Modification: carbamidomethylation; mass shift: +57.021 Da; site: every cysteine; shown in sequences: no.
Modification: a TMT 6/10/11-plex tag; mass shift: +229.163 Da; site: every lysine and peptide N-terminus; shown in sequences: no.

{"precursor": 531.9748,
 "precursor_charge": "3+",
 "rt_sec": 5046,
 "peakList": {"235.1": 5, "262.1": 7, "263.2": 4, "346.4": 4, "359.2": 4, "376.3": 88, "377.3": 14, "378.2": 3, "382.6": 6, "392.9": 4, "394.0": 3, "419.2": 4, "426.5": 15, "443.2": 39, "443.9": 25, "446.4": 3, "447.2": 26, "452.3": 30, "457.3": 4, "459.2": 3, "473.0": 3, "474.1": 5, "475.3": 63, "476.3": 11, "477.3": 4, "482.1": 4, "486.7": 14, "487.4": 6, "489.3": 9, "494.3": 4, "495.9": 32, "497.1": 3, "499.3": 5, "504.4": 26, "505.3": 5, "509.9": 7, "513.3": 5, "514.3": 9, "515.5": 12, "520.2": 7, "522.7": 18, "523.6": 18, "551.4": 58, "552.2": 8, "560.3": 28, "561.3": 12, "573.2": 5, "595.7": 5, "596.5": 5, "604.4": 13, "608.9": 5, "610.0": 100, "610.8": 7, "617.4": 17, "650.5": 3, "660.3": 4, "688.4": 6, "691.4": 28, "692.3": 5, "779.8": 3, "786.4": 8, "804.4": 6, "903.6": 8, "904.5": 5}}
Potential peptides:
- TTEVGSVSEVK (confidence 99%)
Chemical formula: C63[13C]8H122N14[15N]2O24 | Calculated monoisotopic mass: 1592.9027 Da | Error: -0.1 ppm | Explained intensity: 62% | Cleavages seen: 6 of 10 | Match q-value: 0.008 | Protein match: Band 4.1-like protein 2 (EPB41L2, O43491) | Protein positions: 2-12 | Neutral mass: 1592.903 Da | Stretches of unproven order: T1-V4, G5-S6
Peak labels:
  376.3 y1
  377.3 y1 13C
  443.2 b7-H2O(2+)
  452.3 b7(2+)
  475.3 y2
  476.3 y2 13C
  486.7 b8-H2O(2+)
  495.9 b8(2+)
  551.4 b9-H2O(2+)
  560.3 b9(2+)
  604.4 y3
  610.0 b10(2+)
  660.3 b4
  691.4 y4
  692.3 y4 13C
  786.4 b6-H2O
  804.4 b6
  903.6 b7
  904.5 b7 13C

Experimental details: This sample is of Homo sapiens origin. The sample was digested using trypsin. Fragmentation: CID; instrument: Orbitrap Fusion. The fragment scans are low resolution (about ±0.5 m/z).